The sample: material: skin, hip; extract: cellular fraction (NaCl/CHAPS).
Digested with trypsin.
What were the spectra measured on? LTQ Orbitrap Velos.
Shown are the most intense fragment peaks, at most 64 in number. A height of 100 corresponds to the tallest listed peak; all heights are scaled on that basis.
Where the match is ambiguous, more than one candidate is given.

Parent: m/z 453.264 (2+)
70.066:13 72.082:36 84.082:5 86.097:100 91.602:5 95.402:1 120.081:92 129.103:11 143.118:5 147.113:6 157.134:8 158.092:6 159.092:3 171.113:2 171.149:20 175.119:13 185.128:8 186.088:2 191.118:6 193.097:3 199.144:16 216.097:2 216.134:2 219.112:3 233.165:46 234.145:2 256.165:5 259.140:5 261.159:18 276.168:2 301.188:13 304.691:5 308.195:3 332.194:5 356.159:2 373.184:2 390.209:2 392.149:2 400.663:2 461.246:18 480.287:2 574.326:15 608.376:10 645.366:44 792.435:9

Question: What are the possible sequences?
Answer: LFALANTR
How sure: almost certain, 99%

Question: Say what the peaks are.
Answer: 175.119 y1, 276.168 y2, 390.209 y3, 461.246 y4, 574.326 y5, 645.366 y6, 792.435 y7, 261.159 b2, 332.194 b3, 158.092 y1-NH3, 259.140 y2-NH3, 373.184 y3-NH3, 233.165 a2, 157.134 internal-AL-CO, 185.128 internal-AL, 186.088 internal-AN, 191.118 internal-FA-CO, 216.097 internal-NT, 219.112 internal-FA, 256.165 internal-ALA, 86.097 Imm-L/I, 120.081 Imm-F

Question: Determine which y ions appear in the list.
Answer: y1, y2, y3, y4, y5, y6 and y7.

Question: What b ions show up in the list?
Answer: b2 and b3.